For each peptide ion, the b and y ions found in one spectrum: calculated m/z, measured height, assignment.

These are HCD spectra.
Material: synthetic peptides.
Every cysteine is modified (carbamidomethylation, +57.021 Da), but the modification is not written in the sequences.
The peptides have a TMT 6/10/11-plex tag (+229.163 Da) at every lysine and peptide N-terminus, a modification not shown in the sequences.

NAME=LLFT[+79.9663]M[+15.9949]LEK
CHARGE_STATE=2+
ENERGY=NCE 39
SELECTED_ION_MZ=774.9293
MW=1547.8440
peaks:
343.254:999 (b(1))
376.276:480 (y(1))
456.338:729 (b(2))
505.318:240 (y(2))
603.407:300 (b(3))
618.402:200 (y(3))
765.438:50 (y(4))
//

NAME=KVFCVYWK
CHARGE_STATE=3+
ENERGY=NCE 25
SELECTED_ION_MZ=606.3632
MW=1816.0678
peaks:
343.752:190 (b(2)^2+)
363.213:60 (y(3)^2+)
376.276:430 (y(1))
417.286:450 (b(3)^2+)
497.301:460 (b(4)^2+)
546.836:989 (b(5)^2+)
562.355:509 (y(2))
628.367:999 (b(6)^2+)
721.407:220 (b(7)^2+)
725.418:689 (y(3))
824.487:180 (y(4))
984.517:180 (y(5))
1092.664:80 (b(5))
1131.586:130 (y(6))
//

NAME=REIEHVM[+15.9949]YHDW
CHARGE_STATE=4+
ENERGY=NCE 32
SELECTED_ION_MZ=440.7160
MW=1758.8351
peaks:
193.639:10 (b(1)^2+)
205.097:110 (y(1))
258.161:30 (b(2)^2+)
298.838:70 (b(5)^3+)
314.703:20 (b(3)^2+)
320.124:90 (y(2))
331.861:10 (b(6)^3+)
379.224:450 (b(4)^2+)
380.873:100 (b(7)^3+)
447.753:999 (b(5)^2+)
457.183:90 (y(3))
480.913:30 (b(9)^3+)
497.288:320 (b(6)^2+)
515.314:10 (b(2))
519.256:120 (b(10)^3+)
570.805:440 (b(7)^2+)
620.246:30 (y(4))
652.337:160 (b(8)^2+)
757.441:130 (b(4))
767.282:50 (y(5))
894.500:50 (b(5))
//

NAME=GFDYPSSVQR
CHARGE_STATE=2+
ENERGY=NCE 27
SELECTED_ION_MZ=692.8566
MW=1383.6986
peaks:
175.119:260 (y(1))
287.192:60 (b(1))
303.178:30 (y(2))
402.246:10 (y(3))
434.260:50 (b(2))
489.278:20 (y(4))
549.287:999 (b(3))
673.363:140 (y(6))
712.350:200 (b(4))
836.426:659 (y(7))
896.435:30 (b(6))
951.453:30 (y(8))
983.467:50 (b(7))
1082.536:60 (b(8))
1098.521:20 (y(9))
1210.594:60 (b(9))
//

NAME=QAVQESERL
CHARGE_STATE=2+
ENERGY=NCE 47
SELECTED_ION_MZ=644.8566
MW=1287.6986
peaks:
132.102:40 (y(1))
288.203:320 (y(2))
358.229:889 (b(1))
417.246:50 (y(3))
429.266:999 (b(2))
504.278:180 (y(4))
528.334:609 (b(3))
579.309:10 (b(8)^2+)
633.320:20 (y(5))
656.393:230 (b(4))
761.379:30 (y(6))
785.435:110 (b(5))
860.447:20 (y(7))
872.468:40 (b(6))
931.484:60 (y(8))
//

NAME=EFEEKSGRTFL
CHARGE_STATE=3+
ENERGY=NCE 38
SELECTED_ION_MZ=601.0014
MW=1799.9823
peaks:
132.102:290 (y(1))
279.170:450 (y(2))
359.213:809 (b(1))
380.218:40 (y(3))
506.281:340 (b(2))
519.319:569 (y(7)^2+)
561.316:999 (b(5)^2+)
583.840:649 (y(8)^2+)
604.832:490 (b(6)^2+)
633.343:569 (b(7)^2+)
635.324:559 (b(3))
648.361:180 (y(9)^2+)
680.373:200 (y(6))
721.896:709 (y(10)^2+)
764.366:280 (b(4))
//

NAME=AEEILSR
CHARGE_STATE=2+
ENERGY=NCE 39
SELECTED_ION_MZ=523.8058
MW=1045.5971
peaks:
175.119:669 (y(1))
262.151:100 (y(2))
301.207:130 (b(1))
375.235:70 (y(3))
430.250:220 (b(2))
488.319:310 (y(4))
559.292:999 (b(3))
617.362:190 (y(5))
672.377:919 (b(4))
746.404:130 (y(6))
785.461:390 (b(5))
//

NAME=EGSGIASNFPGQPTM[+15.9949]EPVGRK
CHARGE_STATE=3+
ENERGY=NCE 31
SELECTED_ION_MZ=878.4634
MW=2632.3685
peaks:
359.213:222 (b(1))
376.276:111 (y(1))
393.263:555 (y(5)^2+)
503.266:111 (b(3))
560.288:111 (b(4))
630.353:555 (y(9)^2+)
673.372:444 (b(5))
744.409:333 (b(6))
771.419:777 (y(12)^2+)
785.519:222 (y(5))
831.441:222 (b(7))
844.953:111 (y(13)^2+)
945.484:888 (b(8))
981.009:222 (y(16)^2+)
1092.552:999 (b(9))
1138.089:111 (y(20)^2+)
1259.698:333 (y(9))
1374.685:333 (b(12))
1541.831:111 (y(12))
//

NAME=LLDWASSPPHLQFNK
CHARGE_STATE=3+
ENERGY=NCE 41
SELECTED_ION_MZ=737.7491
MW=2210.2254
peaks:
343.254:699 (b(1))
376.276:879 (y(1))
456.338:210 (b(2))
490.319:240 (y(2))
508.298:60 (y(6)^2+)
556.824:50 (y(7)^2+)
571.365:999 (b(3))
605.351:90 (y(8)^2+)
637.387:270 (y(3))
667.359:50 (b(10)^2+)
692.383:20 (y(10)^2+)
757.445:440 (b(4))
765.446:290 (y(4))
828.482:250 (b(5))
878.530:220 (y(5))
915.514:160 (b(6))
1002.546:180 (b(7))
1015.589:90 (y(6))
1112.641:80 (y(7))
1209.694:20 (y(8))
//